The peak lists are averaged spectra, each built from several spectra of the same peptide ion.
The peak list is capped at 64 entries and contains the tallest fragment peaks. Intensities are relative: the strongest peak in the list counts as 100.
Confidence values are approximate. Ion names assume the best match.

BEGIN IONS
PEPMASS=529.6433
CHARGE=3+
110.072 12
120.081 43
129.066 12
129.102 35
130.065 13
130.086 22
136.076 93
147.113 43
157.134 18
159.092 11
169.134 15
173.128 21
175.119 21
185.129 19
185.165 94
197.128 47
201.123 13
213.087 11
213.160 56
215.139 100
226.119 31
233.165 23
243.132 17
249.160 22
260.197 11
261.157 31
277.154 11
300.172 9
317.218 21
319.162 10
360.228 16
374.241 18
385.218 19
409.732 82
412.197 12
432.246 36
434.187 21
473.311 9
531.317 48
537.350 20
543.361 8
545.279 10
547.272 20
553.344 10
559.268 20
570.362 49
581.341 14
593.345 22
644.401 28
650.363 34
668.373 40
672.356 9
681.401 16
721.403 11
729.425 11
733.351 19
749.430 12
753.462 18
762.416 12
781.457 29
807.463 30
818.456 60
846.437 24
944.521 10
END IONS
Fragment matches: 147.11 [y1 +K]; 261.16 [y2 +N]; 374.24 [y3 +I]; 570.36 [y5 +PV]; 213.16 [b2 +LV]; 360.23 [b3 +F]; 473.31 [b4 +I]; 129.10 [y1-18]; 130.09 [y1-17]; 185.17 [a2]; 120.08 [Imm-F]
Proposed peptide: LVFITDTVQPVINK
Certainty: secure, 99%
Mods: none
Bonds covered: 7 of 13

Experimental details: Material from Escherichia coli was analysed. The peptide ions were fragmented by HCD.